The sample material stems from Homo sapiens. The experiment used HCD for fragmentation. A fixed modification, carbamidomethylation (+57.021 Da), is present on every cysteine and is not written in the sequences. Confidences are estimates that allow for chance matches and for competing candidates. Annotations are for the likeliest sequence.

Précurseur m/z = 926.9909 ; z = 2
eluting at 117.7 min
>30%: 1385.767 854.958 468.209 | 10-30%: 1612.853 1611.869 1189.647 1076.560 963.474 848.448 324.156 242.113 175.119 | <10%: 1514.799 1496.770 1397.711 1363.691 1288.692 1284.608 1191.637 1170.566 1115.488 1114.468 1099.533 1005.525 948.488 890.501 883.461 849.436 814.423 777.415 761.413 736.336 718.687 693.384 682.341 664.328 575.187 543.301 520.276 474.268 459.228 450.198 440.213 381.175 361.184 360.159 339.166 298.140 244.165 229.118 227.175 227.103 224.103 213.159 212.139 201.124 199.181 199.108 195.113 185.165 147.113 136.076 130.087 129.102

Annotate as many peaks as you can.
y16²⁺ = 854.958, y13 = 1385.767, b5 = 468.209, int PPE = 324.156, y15 = 1611.869, y10 = 1076.560, y11 = 1189.647, y9 = 963.474, b3 = 242.113, y1 = 175.119, y8 = 848.448, b7 = 664.328, b4 = 339.166, b5-H2O = 450.198, int SI = 201.124, y4 = 474.268, b8 = 777.415, y3 = 361.184, int LD = 229.118, y12 = 1288.692, y14 = 1514.799, y14-H2O = 1496.770, int PE = 227.103, a5 = 440.213, y17²⁺ = 883.461, int VL-CO = 185.165, y13²⁺ = 693.384, int LL-CO = 199.181, y7 = 761.413, int VL = 213.159, b3-H2O = 224.103, int PE-CO = 199.108, int GPPE = 381.175, int PPEPV = 520.276, int LL = 227.175, int PP = 195.113, b10 = 1005.525, b9 = 890.501

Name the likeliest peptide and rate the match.
* SGPPEPVLLDSSSILADR (high)

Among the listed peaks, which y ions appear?
y1, y3, y4, y7, y8, y9, y10, y11, y12, y13, y14, y15, y16 and y17.

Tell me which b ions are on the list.
b3, b4, b5, b7, b8, b9 and b10.